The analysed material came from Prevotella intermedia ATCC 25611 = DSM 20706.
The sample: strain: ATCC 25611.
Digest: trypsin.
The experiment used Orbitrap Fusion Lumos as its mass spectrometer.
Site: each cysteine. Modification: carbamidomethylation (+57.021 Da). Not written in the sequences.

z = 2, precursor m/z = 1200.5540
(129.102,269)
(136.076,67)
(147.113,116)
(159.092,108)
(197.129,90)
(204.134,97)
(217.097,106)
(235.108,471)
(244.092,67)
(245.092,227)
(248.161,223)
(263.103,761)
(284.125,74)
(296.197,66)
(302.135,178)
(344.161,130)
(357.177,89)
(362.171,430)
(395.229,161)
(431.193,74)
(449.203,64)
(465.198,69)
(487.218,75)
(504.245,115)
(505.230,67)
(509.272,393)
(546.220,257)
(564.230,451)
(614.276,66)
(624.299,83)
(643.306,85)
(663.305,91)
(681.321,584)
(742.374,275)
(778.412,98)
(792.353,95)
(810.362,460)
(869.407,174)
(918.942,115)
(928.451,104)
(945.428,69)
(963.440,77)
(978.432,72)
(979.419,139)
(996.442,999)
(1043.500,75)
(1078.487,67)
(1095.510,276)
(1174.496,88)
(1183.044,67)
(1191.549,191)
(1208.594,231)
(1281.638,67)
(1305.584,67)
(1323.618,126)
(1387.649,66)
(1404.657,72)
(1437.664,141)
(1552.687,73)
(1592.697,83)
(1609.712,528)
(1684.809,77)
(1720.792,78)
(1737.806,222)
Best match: [Formyl]-AYVSDVKGDNDLVWEGDNFTK, 0.90
Modifications: formylation on the N-terminus; Calculated monoisotopic mass: 2399.0917 Da; Share of listed intensity explained: 85%; Bonds covered: 19 of 20; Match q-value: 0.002; From protein: Hemin-binding protein (CUC04_06160, A0A2G9IGV6); Organism: Prevotella intermedia; Observed mass: 2399.093 Da; Order taken from the database: A1-Y2
Fragment annotation: {"129.102": "y1-H2O", "136.076": "Y immonium", "147.113": "y1", "159.092": "W immonium", "235.108": "a2", "245.092": "b2-H2O", "248.161": "y2", "263.103": "b2", "284.125": "internal VSD-H2O", "302.135": "internal VSD", "344.161": "b3-H2O", "362.171": "b3", "395.229": "y3", "431.193": "b4-H2O", "449.203": "b4", "465.198": "internal YVSD", "509.272": "y4", "546.220": "b5-H2O", "564.230": "b5", "624.299": "y5", "681.321": "y6", "792.353": "y7-H2O", "810.362": "y7", "869.407": "y15(2+)", "918.942": "y16(2+)", "945.428": "b9-H2O", "963.440": "b9", "978.432": "y8-H2O", "979.419": "y8-NH3", "996.442": "y8", "1078.487": "y9-NH3", "1095.510": "y9", "1174.496": "b11-H2O", "1191.549": "precursor-H2O(2+)", "1208.594": "y10", "1305.584": "b12", "1323.618": "y11", "1387.649": "b13-NH3", "1404.657": "b13", "1437.664": "y12", "1552.687": "y13", "1592.697": "y14-NH3", "1609.712": "y14", "1720.792": "y15-NH3", "1737.806": "y15"}